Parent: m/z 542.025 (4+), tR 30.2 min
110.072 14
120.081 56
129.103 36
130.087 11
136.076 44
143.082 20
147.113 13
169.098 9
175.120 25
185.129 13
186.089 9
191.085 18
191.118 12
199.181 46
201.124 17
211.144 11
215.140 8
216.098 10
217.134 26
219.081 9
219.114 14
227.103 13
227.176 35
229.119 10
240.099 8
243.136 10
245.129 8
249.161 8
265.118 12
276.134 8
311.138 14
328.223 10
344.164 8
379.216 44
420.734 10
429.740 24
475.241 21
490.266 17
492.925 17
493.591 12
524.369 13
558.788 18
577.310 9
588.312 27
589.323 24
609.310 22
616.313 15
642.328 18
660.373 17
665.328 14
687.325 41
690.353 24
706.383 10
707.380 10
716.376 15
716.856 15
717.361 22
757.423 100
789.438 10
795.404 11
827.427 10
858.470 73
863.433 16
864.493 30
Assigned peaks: y1 +R at 175.120 | y3 +HY at 475.241 | y5 +PD at 687.325 | y5++ at 344.164 | y9++ at 558.788 | y10++ +T at 609.310 | y12++ +SQ at 716.856 | b6-H2O at 616.313 | immonium H at 110.072 | immonium F at 120.081 | immonium Y at 136.076 | y12++ 13C at 717.361
Possible peptides: {"QATYLGVSQTGPFKPDHYR": 0.90}
PTMs: none
Chemical formula: C98H145N27O29
Calculated mass: 2164.0702 Da
Bonds covered: 6 of 18
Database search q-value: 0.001
Protein match: Adenosylhomocysteinase (Ahcy, Q27580)
Position in protein: 413-431
Organism: Drosophila melanogaster
Precursor neutral mass: 2164.071 Da
Order not shown by the fragments: Q1-V7, S8-Q9, G11-K14, P15-D16, H17-Y18

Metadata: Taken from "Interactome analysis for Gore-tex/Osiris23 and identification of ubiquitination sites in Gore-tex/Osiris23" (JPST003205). Species: Drosophila melanogaster. Proteins were subjected to digestion with trypsin.